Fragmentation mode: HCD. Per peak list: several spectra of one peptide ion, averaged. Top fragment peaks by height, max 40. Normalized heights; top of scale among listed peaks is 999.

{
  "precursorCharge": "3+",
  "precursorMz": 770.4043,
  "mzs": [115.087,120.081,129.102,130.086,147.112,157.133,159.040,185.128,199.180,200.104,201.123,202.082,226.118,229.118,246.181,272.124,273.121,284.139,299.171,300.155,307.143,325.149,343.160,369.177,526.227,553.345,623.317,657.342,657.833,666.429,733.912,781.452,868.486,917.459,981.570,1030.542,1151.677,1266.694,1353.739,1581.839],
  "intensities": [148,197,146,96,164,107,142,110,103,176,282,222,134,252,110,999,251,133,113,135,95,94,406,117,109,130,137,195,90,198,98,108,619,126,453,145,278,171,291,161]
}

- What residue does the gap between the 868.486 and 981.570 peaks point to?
  Gap: 113.084 | Match: leucine or isoleucine (L/I) | Residue mass: 113.084

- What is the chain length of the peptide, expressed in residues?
  22 residues in total.

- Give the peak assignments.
  y1 147.11 | y2 246.18 | y5 553.35 | y6 666.43 | y7 781.45 | y8 868.49 | y9 981.57 | y11 1151.68 | y12 1266.69 | y13 1353.74 | y14^2 733.91 | y15 1581.84 | b1 159.04 | b2 272.12 | b3 343.16 | y1-H2O 129.10 | y1-NH3 130.09 | b3-H2O 325.15 | b5-H2O 526.23 | int(LA-CO) 157.13 | int(LA) 185.13 | int(LS) 201.12 | int(NS) 202.08 | int(ID) 229.12 | int(ANS) 273.12 | int(LAN) 299.17 | int(AID) 300.16

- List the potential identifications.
  [+43.0058]-DLANSAIDLSDGLISDLGHIVK
Confidence in the match: 99%